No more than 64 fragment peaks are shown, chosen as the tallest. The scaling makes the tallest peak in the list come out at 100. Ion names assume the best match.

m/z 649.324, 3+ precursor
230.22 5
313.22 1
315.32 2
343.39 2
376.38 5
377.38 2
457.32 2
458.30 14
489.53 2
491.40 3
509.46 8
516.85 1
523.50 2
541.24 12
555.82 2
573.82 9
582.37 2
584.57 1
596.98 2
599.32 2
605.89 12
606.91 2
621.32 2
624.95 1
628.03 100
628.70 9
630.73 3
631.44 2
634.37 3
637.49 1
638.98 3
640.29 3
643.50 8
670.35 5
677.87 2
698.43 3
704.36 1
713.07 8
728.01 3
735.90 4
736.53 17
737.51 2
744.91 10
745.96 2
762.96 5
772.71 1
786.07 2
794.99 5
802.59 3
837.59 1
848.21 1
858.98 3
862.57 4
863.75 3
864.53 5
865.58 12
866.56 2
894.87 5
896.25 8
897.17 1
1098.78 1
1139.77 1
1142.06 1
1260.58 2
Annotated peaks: y1 = 376.38; y1 iso1 = 377.38; b2 = 458.30; y6++ = 541.24; y7++ = 605.89; b3 = 621.32; b8++ = 638.98; prec-H2O+++ = 643.50; y3 = 670.35; y9-H2O++ = 735.90; b4 = 736.53; b4 iso1 = 737.51; y9++ = 744.91; y10++ = 802.59; b5 = 865.58; b5 iso1 = 866.56
First choice: [+229.1629]-IDYDEFLEFM[+15.9949]K[+229.1629] with a sodium ion in place of a proton (+21.982 Da) (unlocalised)
Chance of being right: 0.90
Protein: Troponin C, slow skeletal and cardiac muscles (Tnnc1, P19123)
Species: Mus musculus
Measured neutral mass: 1944.950 Da

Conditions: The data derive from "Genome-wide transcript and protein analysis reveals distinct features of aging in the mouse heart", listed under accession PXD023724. The origin of the sample is Mus musculus. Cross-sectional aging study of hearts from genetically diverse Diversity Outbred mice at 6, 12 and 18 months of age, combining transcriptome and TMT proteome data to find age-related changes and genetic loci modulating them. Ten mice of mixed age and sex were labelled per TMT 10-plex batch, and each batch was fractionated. Sample conditions: strain: Diversity Outbred; material: heart; mixed in run: 10 mice of ages 6, 12 and 18 months, both sexes. Protein digestion was performed with trypsin. Measured on Orbitrap Fusion (CID). Fragments were measured at unit resolution, so match them within 0.5 m/z.